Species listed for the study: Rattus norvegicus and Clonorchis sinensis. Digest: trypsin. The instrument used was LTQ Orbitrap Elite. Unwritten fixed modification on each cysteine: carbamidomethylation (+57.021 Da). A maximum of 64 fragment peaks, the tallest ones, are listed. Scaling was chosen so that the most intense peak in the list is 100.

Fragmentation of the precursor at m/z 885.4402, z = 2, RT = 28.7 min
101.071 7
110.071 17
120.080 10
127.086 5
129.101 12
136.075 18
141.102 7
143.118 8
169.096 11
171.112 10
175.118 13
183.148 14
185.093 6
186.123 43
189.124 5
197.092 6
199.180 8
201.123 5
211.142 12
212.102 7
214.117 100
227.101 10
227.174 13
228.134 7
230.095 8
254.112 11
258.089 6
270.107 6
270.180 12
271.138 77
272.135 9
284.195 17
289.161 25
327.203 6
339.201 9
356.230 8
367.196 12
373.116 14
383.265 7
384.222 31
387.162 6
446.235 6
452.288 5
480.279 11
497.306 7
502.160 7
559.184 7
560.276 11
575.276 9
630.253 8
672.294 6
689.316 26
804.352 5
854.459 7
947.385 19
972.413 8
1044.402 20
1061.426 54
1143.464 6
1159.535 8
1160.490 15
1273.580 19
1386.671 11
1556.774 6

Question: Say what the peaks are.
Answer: 289.161 y(2)+ +RN; 560.276 y(5)+ +GVD; 689.316 y(6)+ +E; 804.352 y(7)+ +D; 1061.426 y(9)+ +PC; 1160.490 y(10)+ +V; 1273.580 y(11)+ +L; 1386.671 y(12)+ +I; 1556.774 y(14)+ +GL; 214.117 b(2)+ +NV; 271.138 b(3)+ +G; 384.222 b(4)+ +L; 497.306 b(5)+ +I; 272.135 y(2)-NH3+; 387.162 y(3)-NH3+; 672.294 y(6)-NH3+; 1044.402 y(9)-NH3+; 1143.464 y(10)-NH3+; 197.092 b(2)-NH3+; 254.112 b(3)-NH3+; 367.196 b(4)-NH3+; 480.279 b(5)-NH3+; 186.123 a(2)+; 356.230 a(4)+; 143.118 internal-GL-CO; 171.112 internal-GL; 199.180 internal-LI-CO; 227.174 internal-LI; 230.095 internal-PC-CO; 258.089 internal-PC; 270.180 internal-VGL; 284.195 internal-GLI; 373.116 internal-PCD; 383.265 internal-VGLI; 502.160 internal-PCDE

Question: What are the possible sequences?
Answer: NVGLILVPCDEGVDRN
Confidence in the match: very high, 99%
Next best: none found

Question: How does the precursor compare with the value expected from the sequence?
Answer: Theoretical m/z = 885.4462, thus error = -6.7 ppm.

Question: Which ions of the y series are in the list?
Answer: y2, y5, y6, y7, y9, y10, y11, y12 and y14.